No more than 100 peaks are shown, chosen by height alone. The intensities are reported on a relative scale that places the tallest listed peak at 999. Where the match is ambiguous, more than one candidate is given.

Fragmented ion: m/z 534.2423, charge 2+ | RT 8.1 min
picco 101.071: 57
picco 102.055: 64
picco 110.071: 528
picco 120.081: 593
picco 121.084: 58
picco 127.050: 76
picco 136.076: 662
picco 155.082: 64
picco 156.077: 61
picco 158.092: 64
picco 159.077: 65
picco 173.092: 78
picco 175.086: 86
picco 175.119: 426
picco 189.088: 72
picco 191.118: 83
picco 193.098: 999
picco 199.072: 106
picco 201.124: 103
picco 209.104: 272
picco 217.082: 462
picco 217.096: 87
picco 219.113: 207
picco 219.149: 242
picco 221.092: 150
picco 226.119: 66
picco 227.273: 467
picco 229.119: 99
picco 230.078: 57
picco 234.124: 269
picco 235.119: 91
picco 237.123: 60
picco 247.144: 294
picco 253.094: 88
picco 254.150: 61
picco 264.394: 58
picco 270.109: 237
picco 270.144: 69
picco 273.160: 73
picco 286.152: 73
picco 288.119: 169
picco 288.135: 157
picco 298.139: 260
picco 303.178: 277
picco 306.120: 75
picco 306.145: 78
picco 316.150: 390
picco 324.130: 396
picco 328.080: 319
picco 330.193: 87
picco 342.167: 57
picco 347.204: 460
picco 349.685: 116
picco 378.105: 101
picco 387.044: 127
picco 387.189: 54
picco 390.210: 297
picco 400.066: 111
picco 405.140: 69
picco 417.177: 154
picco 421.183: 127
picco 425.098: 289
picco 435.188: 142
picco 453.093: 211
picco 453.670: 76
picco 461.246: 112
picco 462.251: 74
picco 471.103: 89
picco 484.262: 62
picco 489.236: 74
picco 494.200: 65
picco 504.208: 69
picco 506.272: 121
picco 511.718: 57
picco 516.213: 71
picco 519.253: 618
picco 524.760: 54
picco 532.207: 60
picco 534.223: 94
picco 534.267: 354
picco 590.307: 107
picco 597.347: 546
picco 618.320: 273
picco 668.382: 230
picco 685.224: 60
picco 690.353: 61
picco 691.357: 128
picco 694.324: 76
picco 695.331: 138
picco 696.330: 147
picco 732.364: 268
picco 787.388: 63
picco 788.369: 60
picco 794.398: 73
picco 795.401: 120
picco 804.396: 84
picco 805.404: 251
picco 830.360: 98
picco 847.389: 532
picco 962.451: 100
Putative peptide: GYDNVESQR
Estimated confidence: 99%
Modified residues: none | Mass error: +2.0 ppm | Explained intensity: 31% | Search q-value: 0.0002 | Observed mass: 1066.470 Da | Cleavage: one end was not made by the enzyme | Residues whose order the peaks leave open: G1-Y2
Peak labels: 101.071 imm(Q), 102.055 imm(E), 136.076 imm(Y), 158.092 y1-NH3, 175.119 y1, 193.098 a2, 221.092 b2, 286.152 y2-NH3, 298.139 internal VES-H2O, 303.178 y2, 316.150 internal VES, 390.210 y3, 519.253 y4, 532.207 b5-NH3, 618.320 y5, 732.364 y6, 830.360 y7-NH3, 847.389 y7

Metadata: Digestion of the proteins employed trypsin. Fragmentation was carried out by HCD.